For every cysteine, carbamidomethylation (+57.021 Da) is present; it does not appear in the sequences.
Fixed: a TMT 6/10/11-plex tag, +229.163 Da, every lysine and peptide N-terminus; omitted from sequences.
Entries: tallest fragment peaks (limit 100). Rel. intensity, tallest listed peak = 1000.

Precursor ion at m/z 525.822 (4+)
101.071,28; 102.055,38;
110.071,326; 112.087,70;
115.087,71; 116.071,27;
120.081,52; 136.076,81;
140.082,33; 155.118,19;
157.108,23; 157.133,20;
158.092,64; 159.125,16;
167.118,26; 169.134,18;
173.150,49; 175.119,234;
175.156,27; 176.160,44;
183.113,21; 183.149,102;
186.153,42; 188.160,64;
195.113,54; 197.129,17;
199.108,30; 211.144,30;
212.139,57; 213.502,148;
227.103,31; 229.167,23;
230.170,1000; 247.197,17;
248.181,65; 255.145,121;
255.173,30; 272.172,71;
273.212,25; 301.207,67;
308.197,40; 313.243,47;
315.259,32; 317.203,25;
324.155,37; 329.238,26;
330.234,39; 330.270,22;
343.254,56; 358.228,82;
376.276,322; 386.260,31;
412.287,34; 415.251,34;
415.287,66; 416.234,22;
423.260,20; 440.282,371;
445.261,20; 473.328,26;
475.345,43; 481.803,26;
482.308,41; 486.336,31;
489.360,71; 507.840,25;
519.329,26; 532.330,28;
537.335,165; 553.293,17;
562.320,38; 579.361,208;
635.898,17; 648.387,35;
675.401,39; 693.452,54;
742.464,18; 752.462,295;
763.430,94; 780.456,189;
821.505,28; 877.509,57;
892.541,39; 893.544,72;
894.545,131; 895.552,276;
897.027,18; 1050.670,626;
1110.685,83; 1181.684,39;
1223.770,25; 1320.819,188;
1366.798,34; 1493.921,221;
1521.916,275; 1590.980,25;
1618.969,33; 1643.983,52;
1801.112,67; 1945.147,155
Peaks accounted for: 230.17 (tag ion), 440.28 (b2-NH3), 752.46 (b10-H2O^2), 1521.92 (b10), 175.12 (y1), 1493.92 (a10), 579.36 (y5), 780.46 (b5), 1320.82 (y10), 537.34 (b3-NH3), 255.15 (y2-NH3), 763.43 (b5-NH3), 1110.69 (y8), 272.17 (y2), 112.09 (imm(R-NH3)), 301.21 (b1), 158.09 (y1-NH3), 877.51 (b6), 1643.98 (y13), 482.31 (y4), 308.20 (int(PPL)), 102.06 (imm(E)), 324.16 (int(PPE)), 1618.97 (b11), 532.33 (int(SSK)), 1223.77 (y9), 1590.98 (a11), 273.21 (a1), 317.20 (b4-H2O^2), 157.11 (y1-H2O), 742.46 (int(PLSSK))
Candidate peptides: {"ARPPEPLSSKPPLPR": "99%"}
Mods: only the fixed ones
Formula: C90[13C]8H164N24[15N]2O24
Theoretical neutral mass: 2099.2621 Da
Explained intensity: 49%
Backbone bonds with an ion: 9 of 14
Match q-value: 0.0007
Protein match: CRACD-like protein (CRACDL, Q6NV74)
Location: 750-764
Residues whose order the peaks leave open: P3-E5, S8-K10, P12-L13

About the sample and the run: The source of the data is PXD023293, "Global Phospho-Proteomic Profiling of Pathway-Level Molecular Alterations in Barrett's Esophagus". Taxonomy: Homo sapiens. Sample conditions: material: esophageal biopsy; multiplexed: Barrett's esophagus, paired adjacent normal and non-Barrett's control biopsies. The sample was digested using trypsin. The spectra were recorded on Q Exactive HF-X. Fragments with a clear isotope pattern were recalculated as singly charged ions.